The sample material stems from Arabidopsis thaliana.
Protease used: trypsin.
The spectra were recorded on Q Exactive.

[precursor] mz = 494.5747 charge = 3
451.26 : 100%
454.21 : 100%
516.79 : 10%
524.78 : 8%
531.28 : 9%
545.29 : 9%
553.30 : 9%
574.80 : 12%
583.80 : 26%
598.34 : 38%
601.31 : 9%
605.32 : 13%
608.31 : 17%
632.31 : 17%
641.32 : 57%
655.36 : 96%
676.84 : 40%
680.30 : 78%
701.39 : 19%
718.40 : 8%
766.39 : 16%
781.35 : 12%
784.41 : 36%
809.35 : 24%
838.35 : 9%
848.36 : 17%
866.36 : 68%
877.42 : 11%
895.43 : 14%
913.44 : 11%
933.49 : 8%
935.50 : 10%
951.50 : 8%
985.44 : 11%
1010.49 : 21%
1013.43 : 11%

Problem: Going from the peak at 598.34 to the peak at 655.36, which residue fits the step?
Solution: For a gap of 57.02, the match is glycine (G), with residue mass 57.02.

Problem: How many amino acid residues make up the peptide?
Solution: Residues: 12.

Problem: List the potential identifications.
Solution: EADRPEEGFYIR
P(correct): 99%
Other possibilities: none close

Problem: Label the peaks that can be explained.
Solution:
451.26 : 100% [y3]
454.21 : 100% [b4-H2O]
516.79 : 10% [unknown]
524.78 : 8% [unknown]
531.28 : 9% [unknown]
545.29 : 9% [unknown]
553.30 : 9% [unknown]
574.80 : 12% [y9-H2O 2+]
583.80 : 26% [y9 2+]
598.34 : 38% [y4]
601.31 : 9% [unknown]
605.32 : 13% [unknown]
608.31 : 17% [unknown]
632.31 : 17% [y10-H2O 2+]
641.32 : 57% [y10 2+]
655.36 : 96% [y5]
676.84 : 40% [y11 2+]
680.30 : 78% [b6-H2O]
701.39 : 19% [unknown]
718.40 : 8% [unknown]
766.39 : 16% [y6-H2O]
781.35 : 12% [unknown]
784.41 : 36% [y6]
809.35 : 24% [b7-H2O]
838.35 : 9% [unknown]
848.36 : 17% [unknown]
866.36 : 68% [b8-H2O]
877.42 : 11% [unknown]
895.43 : 14% [y7-H2O]
913.44 : 11% [y7]
933.49 : 8% [unknown]
935.50 : 10% [unknown]
951.50 : 8% [unknown]
985.44 : 11% [unknown]
1010.49 : 21% [y8]
1013.43 : 11% [b9-H2O]

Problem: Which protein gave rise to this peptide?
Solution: Glucose-1-phosphate adenylyltransferase large subunit 3, chloroplastic (APL3, P55231), residues 492 to 503; number of other genes with the same peptide: 4.

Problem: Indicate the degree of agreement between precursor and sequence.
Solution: Against the calculated m/z of 494.5722, the error is +5.1 ppm.